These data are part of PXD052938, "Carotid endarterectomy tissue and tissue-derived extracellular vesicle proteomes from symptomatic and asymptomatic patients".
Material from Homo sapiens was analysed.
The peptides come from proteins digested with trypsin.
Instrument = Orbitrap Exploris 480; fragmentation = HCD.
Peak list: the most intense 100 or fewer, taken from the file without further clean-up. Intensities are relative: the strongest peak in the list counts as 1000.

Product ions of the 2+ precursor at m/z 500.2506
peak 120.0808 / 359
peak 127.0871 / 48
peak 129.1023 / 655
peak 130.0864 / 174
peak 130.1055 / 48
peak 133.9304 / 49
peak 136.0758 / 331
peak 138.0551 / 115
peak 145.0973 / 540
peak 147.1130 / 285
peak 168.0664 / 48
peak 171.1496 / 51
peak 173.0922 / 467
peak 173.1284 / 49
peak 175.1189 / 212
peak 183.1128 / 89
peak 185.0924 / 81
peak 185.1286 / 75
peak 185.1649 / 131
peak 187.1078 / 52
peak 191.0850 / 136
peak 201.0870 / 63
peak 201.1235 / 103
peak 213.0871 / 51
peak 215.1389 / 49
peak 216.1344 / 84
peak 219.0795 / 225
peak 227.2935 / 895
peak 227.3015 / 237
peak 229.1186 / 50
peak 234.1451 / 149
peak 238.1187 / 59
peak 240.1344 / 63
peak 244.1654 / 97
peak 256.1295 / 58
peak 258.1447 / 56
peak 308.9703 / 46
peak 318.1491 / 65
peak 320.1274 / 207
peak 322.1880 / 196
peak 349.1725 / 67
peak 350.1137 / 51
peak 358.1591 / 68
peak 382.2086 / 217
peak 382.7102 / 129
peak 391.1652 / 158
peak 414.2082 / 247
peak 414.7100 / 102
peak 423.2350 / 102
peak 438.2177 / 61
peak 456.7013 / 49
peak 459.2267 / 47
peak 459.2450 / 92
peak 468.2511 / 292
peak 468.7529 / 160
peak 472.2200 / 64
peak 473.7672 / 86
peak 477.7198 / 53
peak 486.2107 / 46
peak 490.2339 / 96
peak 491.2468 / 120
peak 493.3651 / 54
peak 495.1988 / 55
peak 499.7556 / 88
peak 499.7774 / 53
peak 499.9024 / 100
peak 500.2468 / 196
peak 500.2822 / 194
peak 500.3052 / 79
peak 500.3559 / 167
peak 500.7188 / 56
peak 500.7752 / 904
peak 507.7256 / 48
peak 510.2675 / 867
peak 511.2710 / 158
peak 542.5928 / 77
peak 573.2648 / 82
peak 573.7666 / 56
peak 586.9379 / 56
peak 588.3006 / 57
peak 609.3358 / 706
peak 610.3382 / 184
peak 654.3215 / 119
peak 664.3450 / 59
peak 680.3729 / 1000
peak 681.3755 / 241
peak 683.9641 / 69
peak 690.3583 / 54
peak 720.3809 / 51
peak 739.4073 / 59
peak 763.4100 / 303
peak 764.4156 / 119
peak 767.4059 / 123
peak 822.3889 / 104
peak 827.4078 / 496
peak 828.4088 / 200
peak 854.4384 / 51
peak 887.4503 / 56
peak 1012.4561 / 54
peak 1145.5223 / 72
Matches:
#1 TAM(ox)AVSTFR (almost certain)
Modified residues: oxidation on M3
Monoisotopic mass: 998.4855 Da
From protein: Complement component C8 gamma chain (C8G, P07360)
Location: 82-90
Protein's organism: Homo sapiens
Neutral mass: 998.487 Da
Residues the ladder does not order: T1-A2
Ions assigned:
175.1189  y1
322.1880  y2
423.2350  y3
510.2675  y4
609.3358  y5
680.3729  y6
827.4078  y7
414.2082  y7++
173.0922  b2
320.1274  b3
391.1652  b4
490.2339  b5
763.4100  y7-CH4SO
382.2086  y7-CH4SO++
256.1295  b3-CH4SO
472.2200  b5-H2O
145.0973  a2
468.2511  precursor-CH4SO++
491.2468  precursor-H2O++
500.2468  precursor++
187.1078  int VS
191.0850  int AM(ox)-CO
219.0795  int AM(ox)
240.1344  int AVS-H2O
258.1447  int AVS
318.1491  int M(ox)AV
120.0808  imm F
382.7102  y7-CH4SO++ M+1
414.7100  y7++ M+1
468.7529  precursor-CH4SO++ M+1
511.2710  y4 M+1
610.3382  y5 M+1
681.3755  y6 M+1
764.4156  y7-CH4SO M+1
828.4088  y7 M+1